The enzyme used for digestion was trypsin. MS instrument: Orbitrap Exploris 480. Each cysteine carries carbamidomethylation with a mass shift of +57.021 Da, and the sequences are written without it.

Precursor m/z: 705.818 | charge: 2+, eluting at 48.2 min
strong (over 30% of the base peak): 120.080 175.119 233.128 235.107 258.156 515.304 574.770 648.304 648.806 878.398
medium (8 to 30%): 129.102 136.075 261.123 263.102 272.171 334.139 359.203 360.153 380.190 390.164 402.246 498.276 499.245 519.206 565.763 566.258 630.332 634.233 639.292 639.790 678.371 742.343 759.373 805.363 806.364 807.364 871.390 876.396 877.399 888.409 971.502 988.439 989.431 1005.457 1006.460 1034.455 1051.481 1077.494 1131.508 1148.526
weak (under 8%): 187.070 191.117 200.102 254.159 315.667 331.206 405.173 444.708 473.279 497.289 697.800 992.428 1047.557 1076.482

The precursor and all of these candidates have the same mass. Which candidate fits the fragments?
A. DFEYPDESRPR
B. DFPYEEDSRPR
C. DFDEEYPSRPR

Candidate B: DFPYEEDSRPR. The matched b and y ions number 9 for A, 15 for B and 7 for C.

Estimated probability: 99%
Fragment matches: 175.119 = y1, 272.171 = y2, 515.304 = y4, 630.332 = y5, 315.667 = y5^2, 759.373 = y6, 380.190 = y6^2, 888.409 = y7, 444.708 = y7^2, 1051.481 = y8, 1148.526 = y9, 574.770 = y9^2, 648.304 = y10^2, 263.102 = b2, 360.153 = b3, 254.159 = y2-H2O, 497.289 = y4-H2O, 498.276 = y4-NH3, 742.343 = y6-NH3, 871.390 = y7-NH3, 1034.455 = y8-NH3, 1131.508 = y9-NH3, 565.763 = y9-H2O^2, 566.258 = y9-NH3^2, 639.292 = y10-H2O^2, 639.790 = y10-NH3^2, 235.107 = a2, 233.128 = int PY-CO, 261.123 = int PY, 390.164 = int PYE, 519.206 = int PYEE, 634.233 = int PYEED, 120.080 = immonium F, 136.075 = immonium Y, 648.806 = y10^2 isotope